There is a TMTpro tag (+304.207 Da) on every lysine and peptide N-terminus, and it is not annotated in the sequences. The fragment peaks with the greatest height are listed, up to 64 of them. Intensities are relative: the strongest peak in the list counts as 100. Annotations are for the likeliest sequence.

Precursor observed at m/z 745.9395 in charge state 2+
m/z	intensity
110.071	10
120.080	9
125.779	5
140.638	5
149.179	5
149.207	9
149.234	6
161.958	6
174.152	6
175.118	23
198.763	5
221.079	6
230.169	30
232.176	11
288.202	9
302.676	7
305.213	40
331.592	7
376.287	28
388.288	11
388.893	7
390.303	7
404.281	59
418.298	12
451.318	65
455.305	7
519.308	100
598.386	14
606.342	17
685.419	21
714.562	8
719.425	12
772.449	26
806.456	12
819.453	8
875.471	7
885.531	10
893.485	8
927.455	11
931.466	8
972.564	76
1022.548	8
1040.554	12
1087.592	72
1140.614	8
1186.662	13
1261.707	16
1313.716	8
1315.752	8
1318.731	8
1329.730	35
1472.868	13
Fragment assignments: 451.318 -> y1 | 598.386 -> y2 | 685.419 -> y3 | 772.449 -> y4 | 885.531 -> y5 | 972.564 -> y6 | 1087.592 -> y7 | 404.281 -> b1 | 519.308 -> b2 | 606.342 -> b3 | 719.425 -> b4 | 806.456 -> b5 | 893.485 -> b6 | 1040.554 -> b7 | 875.471 -> b6-H2O | 1022.548 -> b7-H2O | 376.287 -> a1 | 120.080 -> imm. F | 305.213 -> intact tag
Suggested sequence: VN(+0.98)SLSSFK 99%
Mods: deamidation on N2; Theoretical neutral mass: 1489.8637 Da; Error: +0.5 ppm; Matched intensity: 64%; Bond coverage: 7 of 7; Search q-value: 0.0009; From protein: Collagen alpha-2(VI) chain (Col6a2, Q02788); Position in protein: 696-703; Protein's organism: Mus musculus; Neutral mass: 1489.864 Da; Order taken from the database: none

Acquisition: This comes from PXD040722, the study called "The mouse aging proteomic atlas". Species sampled: Mus musculus. Conditions of this sample: strain: C57BL/6J; genotype: wild type; mixed in run: ages 6, 15, 24 and 30 months. Protein digestion was performed with trypsin. Tandem mass spectra were obtained on Orbitrap Fusion Lumos.